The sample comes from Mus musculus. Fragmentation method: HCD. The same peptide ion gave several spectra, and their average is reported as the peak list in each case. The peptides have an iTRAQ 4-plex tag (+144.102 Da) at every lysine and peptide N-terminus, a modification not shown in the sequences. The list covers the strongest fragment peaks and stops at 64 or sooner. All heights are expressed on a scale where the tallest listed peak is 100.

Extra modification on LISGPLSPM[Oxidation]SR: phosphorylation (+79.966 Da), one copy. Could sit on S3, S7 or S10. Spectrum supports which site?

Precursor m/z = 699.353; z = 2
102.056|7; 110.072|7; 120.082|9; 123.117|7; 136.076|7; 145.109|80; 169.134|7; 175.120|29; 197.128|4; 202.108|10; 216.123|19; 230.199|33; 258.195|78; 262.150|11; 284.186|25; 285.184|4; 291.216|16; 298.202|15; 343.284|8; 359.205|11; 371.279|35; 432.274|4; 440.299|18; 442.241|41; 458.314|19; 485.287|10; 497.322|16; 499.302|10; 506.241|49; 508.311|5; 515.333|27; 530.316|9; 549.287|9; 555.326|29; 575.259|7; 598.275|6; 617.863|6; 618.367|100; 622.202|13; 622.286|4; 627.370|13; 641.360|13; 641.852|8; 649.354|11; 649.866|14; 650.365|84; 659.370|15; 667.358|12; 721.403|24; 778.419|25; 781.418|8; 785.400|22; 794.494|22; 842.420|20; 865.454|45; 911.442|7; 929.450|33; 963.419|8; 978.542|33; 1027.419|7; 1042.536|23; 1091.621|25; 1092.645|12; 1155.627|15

Placement on S7 fits y2 at 262.150 and y4 at 506.241; placement on S10 does not. S7 fits b3 at 458.314 and b4 at 515.333; the alternative, S3, fails to. The site is S7, that is, LISGPLS[Phospho]PM[Oxidation]SR.

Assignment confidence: secure, 99%
Assignments:
ion	m/z
tag ion	145.109
y1	175.120
a1	230.199
b1	258.195
y2	262.150
a2	343.284
b2	371.279
b3-H2O	440.299
y4-CH4SO	442.241
b3	458.314
b4-H2O	497.322
y4	506.241
b4	515.333
y5-H3PO4	575.259
precursor-H3PO4^2	650.365
precursor-CH4SO^2	667.358
y7-H3PO4	785.400
b7-H3PO4	794.494
y8-H3PO4	842.420
y9-H3PO4	929.450
y9-CH4SO	963.419
y10-H3PO4	1042.536